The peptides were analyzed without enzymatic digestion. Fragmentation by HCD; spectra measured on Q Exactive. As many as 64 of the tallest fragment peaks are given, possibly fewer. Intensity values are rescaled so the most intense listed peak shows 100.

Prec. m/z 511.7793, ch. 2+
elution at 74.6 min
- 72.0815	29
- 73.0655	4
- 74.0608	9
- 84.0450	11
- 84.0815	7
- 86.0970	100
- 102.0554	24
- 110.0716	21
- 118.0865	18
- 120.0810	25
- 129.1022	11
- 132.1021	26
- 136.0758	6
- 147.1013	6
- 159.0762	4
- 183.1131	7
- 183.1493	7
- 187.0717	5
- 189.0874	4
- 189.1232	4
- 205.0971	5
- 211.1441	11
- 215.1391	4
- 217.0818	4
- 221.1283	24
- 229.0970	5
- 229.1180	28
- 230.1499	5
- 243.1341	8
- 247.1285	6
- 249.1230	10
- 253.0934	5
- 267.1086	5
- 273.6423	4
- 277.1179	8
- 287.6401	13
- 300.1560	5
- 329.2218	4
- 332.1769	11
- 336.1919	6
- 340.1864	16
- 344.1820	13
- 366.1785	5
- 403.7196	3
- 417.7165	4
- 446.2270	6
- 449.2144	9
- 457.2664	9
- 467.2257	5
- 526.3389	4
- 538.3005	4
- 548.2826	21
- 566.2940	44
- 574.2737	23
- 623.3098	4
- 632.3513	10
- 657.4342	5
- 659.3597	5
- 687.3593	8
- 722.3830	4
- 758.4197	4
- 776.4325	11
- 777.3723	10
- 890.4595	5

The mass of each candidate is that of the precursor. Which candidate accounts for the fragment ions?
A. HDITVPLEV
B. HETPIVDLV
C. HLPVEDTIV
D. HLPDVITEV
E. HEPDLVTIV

Choice A (HDITVPLEV). b and y ion matches: 9 for A, 2 for B, 1 for C, 3 for D and 2 for E.

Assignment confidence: 99%
Fragment annotation:
ion	m/z
imm(V)	72.08
imm(T)	74.06
imm(E-H2O)	84.05
imm(L/I)	86.10
imm(E)	102.06
imm(H)	110.07
y1	118.09
PL-CO internal	183.15
PL internal	211.14
IT internal	215.14
y2-H2O	229.12
LE internal	243.13
y2	247.13
b2	253.09
b6 2+	332.18
PLE internal	340.19
b3	366.18
b4-H2O	449.21
y4	457.27
b4	467.23
a5	538.30
b5-H2O	548.28
b5	566.29
b7-H2O	758.42
b7	776.43